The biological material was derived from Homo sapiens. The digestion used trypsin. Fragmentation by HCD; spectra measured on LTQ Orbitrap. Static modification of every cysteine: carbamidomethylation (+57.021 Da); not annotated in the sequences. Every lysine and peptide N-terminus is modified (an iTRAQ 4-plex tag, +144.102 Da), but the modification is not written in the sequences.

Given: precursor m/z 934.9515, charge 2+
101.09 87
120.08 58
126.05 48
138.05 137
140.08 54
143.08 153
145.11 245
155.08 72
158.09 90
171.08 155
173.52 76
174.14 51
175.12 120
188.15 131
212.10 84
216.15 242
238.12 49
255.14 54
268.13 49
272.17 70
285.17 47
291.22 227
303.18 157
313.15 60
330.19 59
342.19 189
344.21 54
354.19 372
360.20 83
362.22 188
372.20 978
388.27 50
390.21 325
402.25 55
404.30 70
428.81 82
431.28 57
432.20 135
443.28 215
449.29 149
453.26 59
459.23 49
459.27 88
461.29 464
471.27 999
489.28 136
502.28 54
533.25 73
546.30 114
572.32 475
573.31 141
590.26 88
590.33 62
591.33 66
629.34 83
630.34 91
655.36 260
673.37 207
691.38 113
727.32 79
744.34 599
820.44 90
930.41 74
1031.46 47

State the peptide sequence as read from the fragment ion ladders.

The 2+ precursor at m/z 934.9515 corresponds to a neutral mass of 1867.888 Da.

From the C-terminus, the y series, with water plus one proton (19.018) as its origin:
y1 175.12: +156.10 = R
y2 272.17: +97.05 = P
y3 432.20: +160.03 = C(+57.02)
y4 533.25: +101.05 = T
y6 744.34: +211.09 = a gap that fits N + P (order open)
y? 930.41: +186.07 = a gap that fits W, or A + D, or E + G (order open)
y? 1031.46: +101.05 = T
Going from the last y ion to the whole peptide (MH+): 837.44 = an unassigned stretch

b series, read from the N-terminus, starting from a proton (1.007):
b1 216.15: +215.14 = A with the terminal +144.10
b2 303.18: +87.03 = S
b3 390.21: +87.03 = S
b4 489.28: +99.07 = V
b5 590.33: +101.05 = T
b6 691.38: +101.05 = T

Given the precursor mass, the b ion at 691.38 and the y ion at 1031.46 break bonds that are 147.06 apart: F

Reading, N- to C-terminus: ASSVTTFT[gap 186.07][gap 211.09]TCPR (unresolved stretches are given as masses).

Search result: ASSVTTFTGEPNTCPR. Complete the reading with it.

186.07 Da is GE, whose residues add up to 186.064.
211.09 Da is PN, whose residues add up to 211.096.
Whole peptide: calculated 1867.886 Da, measured 1867.888.

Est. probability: 0.99
Identified fragments: 120.08 -> imm. F, 158.09 -> y1-NH3, 175.12 -> y1, 188.15 -> a1, 212.10 -> int(PN), 216.15 -> b1, 255.14 -> y2-NH3, 272.17 -> y2, 285.17 -> b2-H2O, 303.18 -> b2, 313.15 -> int(PNT), 362.22 -> a3, 372.20 -> b3-H2O, 390.21 -> b3, 432.20 -> y3, 461.29 -> a4, 471.27 -> b4-H2O, 489.28 -> b4, 533.25 -> y4, 572.32 -> b5-H2O, 590.33 -> b5, 673.37 -> b6-H2O, 691.38 -> b6, 727.32 -> y6-NH3, 744.34 -> y6, 820.44 -> b7-H2O, 930.41 -> y8, 1031.46 -> y9